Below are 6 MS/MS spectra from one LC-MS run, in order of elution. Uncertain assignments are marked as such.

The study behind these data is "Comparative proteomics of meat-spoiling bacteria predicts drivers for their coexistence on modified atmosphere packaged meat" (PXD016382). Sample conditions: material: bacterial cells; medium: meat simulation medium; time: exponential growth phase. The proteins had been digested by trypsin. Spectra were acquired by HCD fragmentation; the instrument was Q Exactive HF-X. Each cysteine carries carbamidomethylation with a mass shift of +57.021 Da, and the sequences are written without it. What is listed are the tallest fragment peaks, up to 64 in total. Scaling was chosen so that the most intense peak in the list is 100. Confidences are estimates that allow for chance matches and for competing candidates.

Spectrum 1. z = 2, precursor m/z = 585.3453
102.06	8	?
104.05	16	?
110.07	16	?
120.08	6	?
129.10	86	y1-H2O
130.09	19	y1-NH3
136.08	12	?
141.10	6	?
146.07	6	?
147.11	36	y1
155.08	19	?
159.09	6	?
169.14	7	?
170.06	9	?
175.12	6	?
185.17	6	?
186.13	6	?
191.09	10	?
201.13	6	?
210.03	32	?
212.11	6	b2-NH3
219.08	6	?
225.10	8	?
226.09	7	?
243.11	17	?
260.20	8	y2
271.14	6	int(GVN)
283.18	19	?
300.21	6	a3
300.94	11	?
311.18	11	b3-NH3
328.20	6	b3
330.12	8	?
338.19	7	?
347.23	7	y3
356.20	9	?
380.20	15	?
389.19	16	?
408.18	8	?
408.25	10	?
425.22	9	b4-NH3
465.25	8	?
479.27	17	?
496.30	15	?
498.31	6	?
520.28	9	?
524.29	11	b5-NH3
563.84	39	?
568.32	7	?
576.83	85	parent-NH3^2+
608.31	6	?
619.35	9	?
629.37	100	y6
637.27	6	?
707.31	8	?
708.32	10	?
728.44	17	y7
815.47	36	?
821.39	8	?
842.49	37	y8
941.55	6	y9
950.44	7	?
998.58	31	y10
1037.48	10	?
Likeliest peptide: [Carbamyl]-KGVNVPNASIK
Confidence in the match: strong, 90%
Theoretical neutral mass: 1168.6564 Da | Protein: Pyruvate kinase (pyk, A0A1D2LXA8) | Location: 157-167 | Neutral mass: 1168.676 Da

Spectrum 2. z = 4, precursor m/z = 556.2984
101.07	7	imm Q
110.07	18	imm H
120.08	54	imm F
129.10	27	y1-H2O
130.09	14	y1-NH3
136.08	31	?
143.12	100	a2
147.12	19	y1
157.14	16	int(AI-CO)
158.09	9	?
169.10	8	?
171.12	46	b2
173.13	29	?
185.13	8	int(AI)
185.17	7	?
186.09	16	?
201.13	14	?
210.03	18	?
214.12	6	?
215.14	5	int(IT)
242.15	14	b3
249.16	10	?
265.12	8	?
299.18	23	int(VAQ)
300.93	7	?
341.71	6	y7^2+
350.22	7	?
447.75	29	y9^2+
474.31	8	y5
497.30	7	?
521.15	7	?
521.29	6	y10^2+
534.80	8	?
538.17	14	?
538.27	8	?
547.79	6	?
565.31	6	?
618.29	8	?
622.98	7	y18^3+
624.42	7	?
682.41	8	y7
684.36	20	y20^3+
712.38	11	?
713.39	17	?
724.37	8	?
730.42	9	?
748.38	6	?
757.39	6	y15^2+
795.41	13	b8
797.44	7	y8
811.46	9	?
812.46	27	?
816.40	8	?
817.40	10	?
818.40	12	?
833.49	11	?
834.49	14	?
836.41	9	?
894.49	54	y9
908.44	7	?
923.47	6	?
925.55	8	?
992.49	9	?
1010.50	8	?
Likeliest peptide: AVAITDHSVAQSFPDAHAAGKK isolated at M+1
Confidence in the match: strong, 90%
Theoretical neutral mass: 2220.1287 Da | Protein: DNA polymerase III PolC-type (polC, A0A1D2JQL0) | Location: 368-389 | Neutral mass: 2221.164 Da (M+1 peak)

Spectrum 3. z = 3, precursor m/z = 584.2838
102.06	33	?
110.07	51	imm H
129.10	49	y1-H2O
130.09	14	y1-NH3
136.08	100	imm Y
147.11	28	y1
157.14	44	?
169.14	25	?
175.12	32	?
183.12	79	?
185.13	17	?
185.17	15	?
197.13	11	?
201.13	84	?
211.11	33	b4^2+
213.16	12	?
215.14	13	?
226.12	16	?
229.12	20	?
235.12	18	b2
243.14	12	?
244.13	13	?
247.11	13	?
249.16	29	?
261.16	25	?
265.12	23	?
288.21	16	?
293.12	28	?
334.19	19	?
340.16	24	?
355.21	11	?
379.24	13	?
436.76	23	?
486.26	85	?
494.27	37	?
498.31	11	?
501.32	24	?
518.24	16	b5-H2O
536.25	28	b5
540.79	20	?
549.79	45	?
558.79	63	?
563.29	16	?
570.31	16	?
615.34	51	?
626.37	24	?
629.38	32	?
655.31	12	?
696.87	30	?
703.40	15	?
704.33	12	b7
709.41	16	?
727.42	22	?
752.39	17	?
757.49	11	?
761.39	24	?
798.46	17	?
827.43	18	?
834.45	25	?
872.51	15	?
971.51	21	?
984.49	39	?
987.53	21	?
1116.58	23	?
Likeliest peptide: HPSVDPATSTNFDAYK isolated at M+1
Confidence in the match: weak, 55%
Neutral mass: 1749.830 Da (M+1 peak)

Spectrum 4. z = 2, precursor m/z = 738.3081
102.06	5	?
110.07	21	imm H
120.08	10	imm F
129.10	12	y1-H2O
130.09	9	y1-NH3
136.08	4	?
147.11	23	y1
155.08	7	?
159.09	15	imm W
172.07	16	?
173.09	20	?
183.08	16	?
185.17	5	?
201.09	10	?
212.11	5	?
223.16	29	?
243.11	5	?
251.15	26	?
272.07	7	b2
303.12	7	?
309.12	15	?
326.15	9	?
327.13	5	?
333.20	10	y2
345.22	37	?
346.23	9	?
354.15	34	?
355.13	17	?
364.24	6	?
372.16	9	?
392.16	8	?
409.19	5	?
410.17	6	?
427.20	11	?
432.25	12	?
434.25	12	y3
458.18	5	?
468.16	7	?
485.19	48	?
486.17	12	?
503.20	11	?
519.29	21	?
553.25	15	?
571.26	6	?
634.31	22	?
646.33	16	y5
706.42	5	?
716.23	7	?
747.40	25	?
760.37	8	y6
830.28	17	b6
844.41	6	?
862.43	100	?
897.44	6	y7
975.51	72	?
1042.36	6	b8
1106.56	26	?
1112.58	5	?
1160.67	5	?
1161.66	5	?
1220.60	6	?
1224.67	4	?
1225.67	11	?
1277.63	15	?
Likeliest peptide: CQ[Ammonia-loss]FCHNPDTWK
Confidence in the match: moderate, 75%
Neutral mass: 1474.602 Da

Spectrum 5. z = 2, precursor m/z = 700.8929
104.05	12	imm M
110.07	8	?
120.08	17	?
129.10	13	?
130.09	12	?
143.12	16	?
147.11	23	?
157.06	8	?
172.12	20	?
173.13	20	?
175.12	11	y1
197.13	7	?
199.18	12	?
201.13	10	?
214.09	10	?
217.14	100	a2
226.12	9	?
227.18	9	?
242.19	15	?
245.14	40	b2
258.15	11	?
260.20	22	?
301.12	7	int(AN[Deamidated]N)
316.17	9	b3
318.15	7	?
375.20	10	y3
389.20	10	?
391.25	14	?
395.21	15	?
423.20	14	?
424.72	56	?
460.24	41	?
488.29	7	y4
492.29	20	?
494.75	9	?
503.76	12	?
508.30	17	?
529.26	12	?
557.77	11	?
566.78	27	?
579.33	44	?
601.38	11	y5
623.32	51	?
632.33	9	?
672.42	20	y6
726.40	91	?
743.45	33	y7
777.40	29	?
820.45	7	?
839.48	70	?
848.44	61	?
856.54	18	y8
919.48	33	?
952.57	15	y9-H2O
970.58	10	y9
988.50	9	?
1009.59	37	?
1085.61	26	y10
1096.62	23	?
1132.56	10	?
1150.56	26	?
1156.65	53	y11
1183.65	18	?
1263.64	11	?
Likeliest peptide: MIAN[Deamidated]NLAALLAER
Confidence in the match: very strong, 98%
Theoretical neutral mass: 1399.7493 Da | Protein: HTH cro/C1-type domain-containing protein (BTBSAS_10123, A0A1D2LX34) | Location: 1-13 | Neutral mass: 1399.771 Da

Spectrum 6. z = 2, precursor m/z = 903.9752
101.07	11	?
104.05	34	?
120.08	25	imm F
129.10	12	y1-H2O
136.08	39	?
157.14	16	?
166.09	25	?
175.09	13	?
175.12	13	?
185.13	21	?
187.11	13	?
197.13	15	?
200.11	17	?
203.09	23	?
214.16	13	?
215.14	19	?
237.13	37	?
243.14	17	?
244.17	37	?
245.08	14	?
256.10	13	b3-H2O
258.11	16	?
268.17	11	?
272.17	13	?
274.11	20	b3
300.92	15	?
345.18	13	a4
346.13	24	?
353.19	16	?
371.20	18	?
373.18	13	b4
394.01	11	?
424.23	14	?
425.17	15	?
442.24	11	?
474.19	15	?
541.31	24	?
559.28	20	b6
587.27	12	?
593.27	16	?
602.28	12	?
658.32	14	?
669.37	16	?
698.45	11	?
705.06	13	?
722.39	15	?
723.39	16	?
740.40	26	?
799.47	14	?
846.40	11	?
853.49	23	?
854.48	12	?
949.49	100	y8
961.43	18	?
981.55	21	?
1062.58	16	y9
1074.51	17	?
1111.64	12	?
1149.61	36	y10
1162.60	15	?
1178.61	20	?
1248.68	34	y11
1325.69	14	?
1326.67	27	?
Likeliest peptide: GTDVSVVSIPSFNLFD[Dehydrated]K
Confidence in the match: very weak, 25%
Competing matches: GTDVSVVSIPS[Dehydrated]FNLFDK (very weak, 15%)
Positional isomers that this scan does not fully resolve.
Neutral mass: 1805.936 Da